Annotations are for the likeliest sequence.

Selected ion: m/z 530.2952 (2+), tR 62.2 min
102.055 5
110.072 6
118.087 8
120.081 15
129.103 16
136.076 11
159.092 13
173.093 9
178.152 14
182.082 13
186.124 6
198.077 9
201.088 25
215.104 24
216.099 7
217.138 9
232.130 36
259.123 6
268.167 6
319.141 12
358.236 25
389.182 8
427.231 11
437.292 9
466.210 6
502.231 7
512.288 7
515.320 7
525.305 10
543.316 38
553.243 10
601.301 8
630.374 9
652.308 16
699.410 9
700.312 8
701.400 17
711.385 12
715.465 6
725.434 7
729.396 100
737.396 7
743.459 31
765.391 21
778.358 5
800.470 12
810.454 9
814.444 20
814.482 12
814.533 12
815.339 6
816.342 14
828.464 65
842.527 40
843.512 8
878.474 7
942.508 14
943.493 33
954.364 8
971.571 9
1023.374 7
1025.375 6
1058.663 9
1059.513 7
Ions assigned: [(118.09, "y1"), (232.13, "y2"), (543.32, "b5"), (729.40, "b6"), (828.46, "b7"), (942.51, "b8"), (215.10, "y2-NH3"), (525.31, "b5-H2O"), (711.39, "b6-H2O"), (810.45, "b7-H2O"), (515.32, "a5"), (701.40, "a6"), (800.47, "a7"), (502.23, "internal-DTVW"), (159.09, "imm. W")]
Call: KVDTVWVNV [99%]
Modifications: none
Chemical formula: C49H78N12O14
Precursor mass error: -0.2 ppm
Explained intensity: 39%
Backbone bonds with an ion: 4 of 8
Protein: tRNA (guanine(6)-N(2))-methyltransferase THUMP3 (THUMPD3, Q9BV44)
Species: Homo sapiens
Measured neutral mass: 1058.576 Da
Order not shown by the fragments: K1-V5
Likely co-fragmented peptide: NEDFSFHY, 2+, precursor 529.71. Ions: y1 182.08, y2 319.14, y3 466.21, y4 553.24, y5 700.31, y6 815.34

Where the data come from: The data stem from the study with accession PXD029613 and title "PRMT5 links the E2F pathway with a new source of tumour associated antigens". The origin of the sample is Homo sapiens. Experimental condition: strain: HCT116; material: colon cancer cells. These peptides were analyzed without prior protease digestion. The mass spectrometer used for acquisition was Orbitrap Fusion Lumos.